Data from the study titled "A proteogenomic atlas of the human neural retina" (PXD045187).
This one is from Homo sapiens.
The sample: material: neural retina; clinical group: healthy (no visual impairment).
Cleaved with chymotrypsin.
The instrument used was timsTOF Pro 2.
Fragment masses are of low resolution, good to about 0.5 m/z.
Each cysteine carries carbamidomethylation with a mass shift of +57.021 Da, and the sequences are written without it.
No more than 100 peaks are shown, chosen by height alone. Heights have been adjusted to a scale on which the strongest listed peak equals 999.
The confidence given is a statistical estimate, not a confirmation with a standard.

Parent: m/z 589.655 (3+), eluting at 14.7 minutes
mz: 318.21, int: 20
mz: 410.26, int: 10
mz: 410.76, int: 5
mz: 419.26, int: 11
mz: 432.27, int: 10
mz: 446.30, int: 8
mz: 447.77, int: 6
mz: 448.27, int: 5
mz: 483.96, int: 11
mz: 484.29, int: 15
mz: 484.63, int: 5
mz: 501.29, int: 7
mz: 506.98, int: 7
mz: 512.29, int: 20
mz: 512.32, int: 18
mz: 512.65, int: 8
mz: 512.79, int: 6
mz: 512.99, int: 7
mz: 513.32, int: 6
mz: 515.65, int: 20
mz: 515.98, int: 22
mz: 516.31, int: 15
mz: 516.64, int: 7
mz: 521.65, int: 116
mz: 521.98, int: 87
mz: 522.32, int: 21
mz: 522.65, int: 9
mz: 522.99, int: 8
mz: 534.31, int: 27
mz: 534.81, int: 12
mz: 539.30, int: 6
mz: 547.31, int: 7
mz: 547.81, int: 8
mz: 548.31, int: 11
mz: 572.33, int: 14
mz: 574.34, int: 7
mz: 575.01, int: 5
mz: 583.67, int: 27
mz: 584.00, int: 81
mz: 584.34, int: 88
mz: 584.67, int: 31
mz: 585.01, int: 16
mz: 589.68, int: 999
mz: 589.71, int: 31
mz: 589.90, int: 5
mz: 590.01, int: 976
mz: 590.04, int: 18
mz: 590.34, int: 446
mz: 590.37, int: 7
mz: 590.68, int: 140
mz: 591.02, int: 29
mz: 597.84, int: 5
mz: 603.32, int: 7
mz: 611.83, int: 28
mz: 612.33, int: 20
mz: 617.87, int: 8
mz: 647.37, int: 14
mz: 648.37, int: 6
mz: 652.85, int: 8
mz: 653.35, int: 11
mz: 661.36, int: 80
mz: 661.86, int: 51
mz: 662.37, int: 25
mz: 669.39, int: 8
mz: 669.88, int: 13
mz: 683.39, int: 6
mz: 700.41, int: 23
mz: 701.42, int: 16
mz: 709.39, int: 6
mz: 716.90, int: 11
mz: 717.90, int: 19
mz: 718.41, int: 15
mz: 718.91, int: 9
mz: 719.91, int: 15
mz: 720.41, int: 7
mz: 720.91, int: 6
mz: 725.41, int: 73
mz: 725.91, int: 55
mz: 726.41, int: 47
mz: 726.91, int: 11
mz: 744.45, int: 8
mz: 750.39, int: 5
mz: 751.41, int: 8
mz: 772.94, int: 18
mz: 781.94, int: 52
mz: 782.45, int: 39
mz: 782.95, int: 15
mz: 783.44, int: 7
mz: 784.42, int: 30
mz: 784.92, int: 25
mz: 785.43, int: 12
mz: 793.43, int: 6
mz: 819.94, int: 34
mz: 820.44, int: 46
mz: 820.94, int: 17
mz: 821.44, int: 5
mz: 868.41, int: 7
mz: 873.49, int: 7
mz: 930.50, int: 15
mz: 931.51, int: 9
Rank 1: KAETAAKHGEAQVKIW [99%]
Modified residues: none
Chemical formula: C79H127N23O23
Theoretical neutral mass: 1765.9475 Da
Share of listed intensity explained: 16%
Cleavages seen: 15 of 15
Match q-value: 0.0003
Specificity: one end was not made by the enzyme
Order not fixed by the main ion series: none
Explained peaks:
ion	m/z
y2	318.21
y3	446.30
y6	744.45
y7	873.49
y8	930.50
y9(2+)	534.31
y12(2+)	669.39
y13(2+)	719.91
y14(2+)	784.42
y15(2+)	819.94
b5	501.29
b6	572.33
b7	700.41
b8(2+)	419.26
b9(2+)	447.77
b10(2+)	512.29
b11(2+)	547.81
b12(2+)	611.83
b13(2+)	661.36
b14(2+)	725.41
b15(2+)	781.94
b15(3+)	521.65
b7-NH3	683.39
precursor-H2O(3+)	584.00
y8+i	931.51